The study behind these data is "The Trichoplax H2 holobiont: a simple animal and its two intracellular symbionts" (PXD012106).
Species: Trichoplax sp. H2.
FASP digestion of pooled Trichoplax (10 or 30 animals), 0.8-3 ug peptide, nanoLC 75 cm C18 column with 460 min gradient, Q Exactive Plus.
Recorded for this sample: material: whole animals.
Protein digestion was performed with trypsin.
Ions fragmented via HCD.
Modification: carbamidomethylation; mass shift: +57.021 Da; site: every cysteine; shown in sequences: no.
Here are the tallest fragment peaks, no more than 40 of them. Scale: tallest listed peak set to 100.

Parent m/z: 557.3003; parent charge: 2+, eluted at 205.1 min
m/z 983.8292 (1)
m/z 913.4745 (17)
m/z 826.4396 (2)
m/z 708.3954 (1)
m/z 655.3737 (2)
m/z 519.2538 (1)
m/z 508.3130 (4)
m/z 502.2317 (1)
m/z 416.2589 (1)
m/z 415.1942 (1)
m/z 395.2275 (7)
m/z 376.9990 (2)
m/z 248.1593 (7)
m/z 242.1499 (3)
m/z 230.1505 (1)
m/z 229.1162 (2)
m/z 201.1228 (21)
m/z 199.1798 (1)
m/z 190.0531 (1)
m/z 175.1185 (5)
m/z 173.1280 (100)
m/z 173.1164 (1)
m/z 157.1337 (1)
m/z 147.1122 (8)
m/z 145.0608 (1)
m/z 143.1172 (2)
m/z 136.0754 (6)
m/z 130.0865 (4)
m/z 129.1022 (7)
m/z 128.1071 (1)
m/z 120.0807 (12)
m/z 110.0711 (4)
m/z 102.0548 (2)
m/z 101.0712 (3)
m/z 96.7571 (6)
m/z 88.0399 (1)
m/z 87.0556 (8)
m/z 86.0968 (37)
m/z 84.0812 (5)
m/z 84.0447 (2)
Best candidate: SLSGNFLFTK (99%)
Molecular formula: C52H80N12O15
Error: -0.5 ppm
Matched intensity: 83%
Protein: alpha-glucosidase (TRIADDRAFT_10696, B3RWC1)
Protein positions: 422-431
Order not fixed by the main ion series: S1-L2, G4-N5
Interpreted peaks:
173.1280 a2
86.0968 imm(L/I)
201.1228 b2
913.4745 y8
120.0807 imm(F)
87.0556 imm(N)
147.1122 y1
395.2275 y3
129.1022 y1-18
248.1593 y2
84.0812 imm(K-17)
508.3130 y4
130.0865 y1-17
826.4396 y7
655.3737 y5
230.1505 y2-18
145.0608 int SG